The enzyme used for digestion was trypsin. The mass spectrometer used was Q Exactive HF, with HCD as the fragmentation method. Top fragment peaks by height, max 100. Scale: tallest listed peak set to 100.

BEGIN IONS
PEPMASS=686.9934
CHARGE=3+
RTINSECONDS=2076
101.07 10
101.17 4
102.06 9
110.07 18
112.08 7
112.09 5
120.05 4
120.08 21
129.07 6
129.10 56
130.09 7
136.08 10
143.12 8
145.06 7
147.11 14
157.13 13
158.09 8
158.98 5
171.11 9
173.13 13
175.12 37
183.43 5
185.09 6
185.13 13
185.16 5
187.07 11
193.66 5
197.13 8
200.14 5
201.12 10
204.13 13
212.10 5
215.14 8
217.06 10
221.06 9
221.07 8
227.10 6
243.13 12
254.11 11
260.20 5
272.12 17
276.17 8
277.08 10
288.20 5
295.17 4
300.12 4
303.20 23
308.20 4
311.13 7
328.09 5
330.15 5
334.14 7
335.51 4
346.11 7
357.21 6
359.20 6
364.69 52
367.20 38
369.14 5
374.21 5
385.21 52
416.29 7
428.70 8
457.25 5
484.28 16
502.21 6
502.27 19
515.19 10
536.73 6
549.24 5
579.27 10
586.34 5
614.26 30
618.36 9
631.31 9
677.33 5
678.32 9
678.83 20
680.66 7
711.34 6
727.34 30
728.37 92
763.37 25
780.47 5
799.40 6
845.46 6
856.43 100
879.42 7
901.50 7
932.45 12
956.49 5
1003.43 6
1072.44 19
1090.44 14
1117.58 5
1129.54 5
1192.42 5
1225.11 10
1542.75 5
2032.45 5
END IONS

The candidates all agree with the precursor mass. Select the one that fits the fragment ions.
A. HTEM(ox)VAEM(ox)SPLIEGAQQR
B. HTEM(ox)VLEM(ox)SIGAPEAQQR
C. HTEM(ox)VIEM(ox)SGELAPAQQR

Answer: B
Matched b and y ions stand at 4 for A, 14 for B and 9 for C.

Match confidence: secure
Identified fragments: 101.07 (imm(Q)) | 102.06 (imm(E)) | 110.07 (imm(H)) | 112.09 (imm(R-NH3)) | 158.09 (y1-NH3) | 175.12 (y1) | 364.69 (y6^2+) | 428.70 (b7^2+) | 502.21 (b8^2+) | 502.27 (y4) | 515.19 (b4) | 536.73 (b9-H2O^2+) | 614.26 (b5) | 631.31 (y5) | 711.34 (y6-NH3) | 727.34 (b6) | 728.37 (y6) | 799.40 (y7) | 856.43 (y8) | 1003.43 (b8) | 1072.44 (b9-H2O) | 1090.44 (b9)